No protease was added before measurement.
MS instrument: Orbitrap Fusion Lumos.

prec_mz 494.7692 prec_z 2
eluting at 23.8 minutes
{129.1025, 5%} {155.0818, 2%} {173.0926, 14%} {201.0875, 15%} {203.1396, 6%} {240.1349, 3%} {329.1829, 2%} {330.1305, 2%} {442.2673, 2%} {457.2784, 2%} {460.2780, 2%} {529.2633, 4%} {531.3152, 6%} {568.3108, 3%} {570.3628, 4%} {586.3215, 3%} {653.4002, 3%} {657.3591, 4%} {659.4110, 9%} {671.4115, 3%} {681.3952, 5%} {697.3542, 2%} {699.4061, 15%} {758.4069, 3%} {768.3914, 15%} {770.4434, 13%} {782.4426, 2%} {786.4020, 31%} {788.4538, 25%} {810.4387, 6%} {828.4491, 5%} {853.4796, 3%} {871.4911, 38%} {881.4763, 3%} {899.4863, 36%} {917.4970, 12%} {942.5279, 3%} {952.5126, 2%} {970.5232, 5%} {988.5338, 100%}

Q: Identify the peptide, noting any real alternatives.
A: AEEKAKEIA, probability 99%

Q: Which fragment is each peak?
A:
203.1396: y(2) +IA
460.2780: y(4) +KE
531.3152: y(5) +A
659.4110: y(6) +K
788.4538: y(7) +E
917.4970: y(8) +E
201.0875: b(2) +AE
330.1305: b(3) +E
529.2633: b(5) +KA
657.3591: b(6) +K
329.1829: b(6)++
786.4020: b(7) +E
899.4863: b(8) +I
442.2673: y(4)-H2O
770.4434: y(7)-H2O
768.3914: b(7)-H2O
881.4763: b(8)-H2O
173.0926: a(2)
758.4069: a(7)
871.4911: a(8)
988.5338: parent
457.2784: EKAK internal

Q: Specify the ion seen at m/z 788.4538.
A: At m/z 788.4538: y(7), corresponding to the last 7 residues (EKAKEIA), charge 1+.

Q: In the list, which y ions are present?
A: y2, y4, y5, y6, y7 and y8.